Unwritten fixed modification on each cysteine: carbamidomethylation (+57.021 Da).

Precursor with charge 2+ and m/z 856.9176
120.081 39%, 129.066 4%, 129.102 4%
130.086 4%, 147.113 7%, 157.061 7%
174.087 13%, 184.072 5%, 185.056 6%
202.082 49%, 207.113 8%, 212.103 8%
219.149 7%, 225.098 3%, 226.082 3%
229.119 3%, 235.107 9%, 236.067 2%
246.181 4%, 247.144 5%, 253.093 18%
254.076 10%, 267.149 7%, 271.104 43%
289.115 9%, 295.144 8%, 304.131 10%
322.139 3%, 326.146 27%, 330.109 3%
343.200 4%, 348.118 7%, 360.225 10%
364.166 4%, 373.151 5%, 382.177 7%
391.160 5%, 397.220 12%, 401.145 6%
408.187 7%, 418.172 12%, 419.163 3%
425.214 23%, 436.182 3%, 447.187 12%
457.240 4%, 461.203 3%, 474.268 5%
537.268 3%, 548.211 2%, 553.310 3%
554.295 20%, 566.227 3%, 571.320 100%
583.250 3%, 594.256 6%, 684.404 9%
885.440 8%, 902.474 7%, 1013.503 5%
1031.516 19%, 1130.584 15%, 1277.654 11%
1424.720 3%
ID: NSSFFVEW[+31.9898]IPNNVK, fairly high, 90%
Modifications: dioxidation on W8
Molecular formula: C79H113N19O24
Precursor error: +0.0 ppm
Matched intensity: 87%
Bonds covered: 12 of 13
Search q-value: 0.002
Order not fixed by the main ion series: N1-S2
Identified fragments:
| m/z | ion |
|---|---|
| 120.081 | imm. F |
| 129.102 | y1-H2O |
| 130.086 | y1-NH3 |
| 147.113 | y1 |
| 174.087 | a2 |
| 184.072 | b2-H2O |
| 185.056 | b2-NH3 |
| 202.082 | b2 |
| 207.113 | SF-CO internal |
| 212.103 | PN internal |
| 219.149 | FV-CO internal |
| 229.119 | VE internal |
| 235.107 | SF internal |
| 246.181 | y2 |
| 247.144 | FV internal |
| 267.149 | FF-CO internal |
| 271.104 | b3-H2O |
| 289.115 | b3 |
| 295.144 | FF internal |
| 304.131 | SSF-H2O internal |
| 322.139 | SSF internal |
| 326.146 | PNN internal |
| 330.109 | EW[+31.9898]-H2O internal |
| 343.200 | y3-NH3 |
| 348.118 | EW[+31.9898] internal |
| 360.225 | y3 |
| 364.166 | SFF-H2O internal |
| 382.177 | SFF internal |
| 408.187 | a4 |
| 418.172 | b4-H2O |
| 425.214 | PNNV internal |
| 436.182 | b4 |
| 447.187 | VEW[+31.9898] internal |
| 457.240 | y4-NH3 |
| 461.203 | EW[+31.9898]I internal |
| 474.268 | y4 |
| 554.295 | y5-NH3 |
| 566.227 | b5-NH3 |
| 571.320 | y5 |
| 583.250 | b5 |
| 594.256 | FVEW[+31.9898] internal |
| 684.404 | y6 |
| 885.440 | y7-NH3 |
| 902.474 | y7 |
| 1013.503 | y8-H2O |
| 1031.516 | y8 |
| 1130.584 | y9 |
| 1277.654 | y10 |
| 1424.720 | y11 |

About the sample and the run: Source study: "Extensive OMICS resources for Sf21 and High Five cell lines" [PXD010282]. Organisms in this study: Spodoptera frugiperda and Trichoplusia ni. Conditions of this sample: strain: Sf21; material: cells; extract: tryptic peptides, high pH reversed-phase prefractionated; method: MaxQuant Andromeda peak list, HCD FTMS. The protease here was trypsin. Fragment peaks have been charge-reduced to 1+ wherever their charge could be determined.